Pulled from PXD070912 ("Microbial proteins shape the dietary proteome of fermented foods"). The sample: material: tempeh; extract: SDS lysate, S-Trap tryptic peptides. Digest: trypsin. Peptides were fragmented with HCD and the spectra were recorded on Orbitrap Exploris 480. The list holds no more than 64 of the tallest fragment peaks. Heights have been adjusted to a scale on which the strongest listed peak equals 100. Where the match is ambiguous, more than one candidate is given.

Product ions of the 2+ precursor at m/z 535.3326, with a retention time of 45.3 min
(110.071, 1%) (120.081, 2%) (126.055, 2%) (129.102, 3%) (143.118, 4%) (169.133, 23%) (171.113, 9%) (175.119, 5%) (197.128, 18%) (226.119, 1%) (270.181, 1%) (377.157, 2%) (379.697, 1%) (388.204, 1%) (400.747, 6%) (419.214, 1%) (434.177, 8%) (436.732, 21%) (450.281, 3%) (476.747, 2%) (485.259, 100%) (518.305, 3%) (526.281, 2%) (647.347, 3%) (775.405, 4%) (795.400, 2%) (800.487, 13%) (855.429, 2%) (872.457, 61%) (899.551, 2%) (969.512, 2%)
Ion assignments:
y7: 800.487
y7++: 400.747
y8: 899.551
y8++: 450.281
b2: 171.113
b3: 270.181
y1-H2O: 129.102
a2: 143.118
Candidate sequences: {"AVVPESVLKK": "60%"}
Measured neutral mass: 1068.651 Da